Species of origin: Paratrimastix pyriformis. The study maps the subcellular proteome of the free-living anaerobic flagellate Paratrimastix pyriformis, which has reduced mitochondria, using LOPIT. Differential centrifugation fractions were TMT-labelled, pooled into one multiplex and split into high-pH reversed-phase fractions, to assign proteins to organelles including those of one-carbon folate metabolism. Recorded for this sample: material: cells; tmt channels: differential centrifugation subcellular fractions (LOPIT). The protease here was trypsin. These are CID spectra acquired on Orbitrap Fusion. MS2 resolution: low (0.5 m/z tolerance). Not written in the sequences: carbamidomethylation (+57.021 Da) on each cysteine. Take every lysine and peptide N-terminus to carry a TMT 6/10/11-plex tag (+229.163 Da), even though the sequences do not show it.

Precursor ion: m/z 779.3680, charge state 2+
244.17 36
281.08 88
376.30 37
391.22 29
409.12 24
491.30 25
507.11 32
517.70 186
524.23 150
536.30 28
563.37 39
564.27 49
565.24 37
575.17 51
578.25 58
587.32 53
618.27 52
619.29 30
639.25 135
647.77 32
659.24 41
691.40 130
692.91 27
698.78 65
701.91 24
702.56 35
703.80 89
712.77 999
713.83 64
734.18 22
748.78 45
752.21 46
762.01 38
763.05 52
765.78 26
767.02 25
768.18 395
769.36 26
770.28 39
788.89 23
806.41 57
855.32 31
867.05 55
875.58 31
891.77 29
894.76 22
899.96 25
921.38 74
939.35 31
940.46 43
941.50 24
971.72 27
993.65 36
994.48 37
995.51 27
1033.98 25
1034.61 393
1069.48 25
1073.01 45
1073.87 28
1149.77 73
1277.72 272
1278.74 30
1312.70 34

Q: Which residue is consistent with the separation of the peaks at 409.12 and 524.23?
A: The residue mass of aspartate (D) is 115.03, which matches the gap of 115.11.

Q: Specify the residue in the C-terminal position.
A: Aspartate, D.

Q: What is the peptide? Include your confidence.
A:
  SGGFIDDIDQFD	high, 99%

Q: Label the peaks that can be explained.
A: b8 at 1034.61, b10 at 1277.72, y4 at 524.23, b5 at 691.40, y2 at 281.08, b7 at 921.38, b4 at 578.25, b6 at 806.41, y6 at 752.21, y4-NH3 at 507.11, b10 M+1 at 1278.74, y3-H2O at 391.22, y3 at 409.12

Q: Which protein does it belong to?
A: Narbonolide/10-deoxymethynolide synthase PikA1 (PAPYR_8948, A0ABQ8U9J5), residues 11715 to 11726.

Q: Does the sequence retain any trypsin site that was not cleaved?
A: No, none.